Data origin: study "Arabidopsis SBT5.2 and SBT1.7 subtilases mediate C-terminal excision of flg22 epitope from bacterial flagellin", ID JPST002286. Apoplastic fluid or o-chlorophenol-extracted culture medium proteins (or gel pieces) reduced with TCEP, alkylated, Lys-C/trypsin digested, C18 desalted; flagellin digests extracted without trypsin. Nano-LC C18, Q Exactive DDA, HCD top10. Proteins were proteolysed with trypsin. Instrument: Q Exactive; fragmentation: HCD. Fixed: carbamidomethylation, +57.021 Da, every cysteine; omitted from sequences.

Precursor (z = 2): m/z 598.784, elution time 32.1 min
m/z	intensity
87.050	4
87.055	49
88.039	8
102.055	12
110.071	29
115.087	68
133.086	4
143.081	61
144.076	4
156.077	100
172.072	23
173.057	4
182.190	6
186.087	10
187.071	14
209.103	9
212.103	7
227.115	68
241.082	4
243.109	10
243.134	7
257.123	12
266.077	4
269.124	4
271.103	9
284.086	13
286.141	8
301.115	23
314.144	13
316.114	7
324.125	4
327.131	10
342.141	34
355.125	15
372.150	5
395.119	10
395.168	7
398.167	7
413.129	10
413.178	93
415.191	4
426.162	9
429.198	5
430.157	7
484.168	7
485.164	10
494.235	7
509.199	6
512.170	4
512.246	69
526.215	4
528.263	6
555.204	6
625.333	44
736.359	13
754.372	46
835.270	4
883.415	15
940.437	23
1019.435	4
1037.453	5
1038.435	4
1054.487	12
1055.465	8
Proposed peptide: not identified
Measured neutral mass: 1195.553 Da